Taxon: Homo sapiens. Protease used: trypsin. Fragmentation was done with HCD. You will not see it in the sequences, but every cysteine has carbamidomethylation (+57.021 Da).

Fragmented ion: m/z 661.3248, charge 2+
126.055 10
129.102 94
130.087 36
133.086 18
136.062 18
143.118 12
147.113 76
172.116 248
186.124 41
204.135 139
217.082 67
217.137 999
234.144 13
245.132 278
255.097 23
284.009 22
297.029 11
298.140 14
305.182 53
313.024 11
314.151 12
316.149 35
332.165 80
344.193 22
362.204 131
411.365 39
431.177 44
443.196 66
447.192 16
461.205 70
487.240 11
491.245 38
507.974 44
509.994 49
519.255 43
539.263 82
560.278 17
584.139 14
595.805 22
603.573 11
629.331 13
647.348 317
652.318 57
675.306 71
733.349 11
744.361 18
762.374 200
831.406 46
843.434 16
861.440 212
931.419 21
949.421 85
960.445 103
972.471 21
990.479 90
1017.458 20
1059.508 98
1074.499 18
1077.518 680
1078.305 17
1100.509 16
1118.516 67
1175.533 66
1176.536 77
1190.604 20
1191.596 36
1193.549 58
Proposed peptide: MISEVDREGTGK 99%
PTMs: none
Intensity explained: 84%
Bonds covered: 11 of 11
Organism: Homo sapiens
Order not fixed by the main ion series: none
Peak identities:
a2+	217.14
y10+	1077.52
y6+	647.35
b2+	245.13
y8+	861.44
y7+	762.37
y2+	204.14
y4+	362.20
b8+	960.45
y10-H2O+	1059.51
y1-H2O+	129.10
y9+	990.48
y10++	539.26
b3+	332.17
b11+ M+1	1176.54
y1+	147.11
b6+	675.31
b4+	461.21
internal-SE	217.08
b10+	1118.52
b4-H2O+	443.20
b11+	1175.53
p-H2O++	652.32
y3+	305.18
b7+	831.41
internal-SEVD	431.18
y2-H2O+	186.12
y5+	491.25
y1-NH3+	130.09
internal-SEV	316.15
y11++	595.81
y4-H2O+	344.19
y9-H2O+	972.47
b9+	1017.46
y11+	1190.60
y7-H2O+	744.36
b5+	560.28
y8-H2O+	843.43
b10-H2O+	1100.51
internal-SEV-H2O	298.14
y6-H2O+	629.33
b3-H2O+	314.15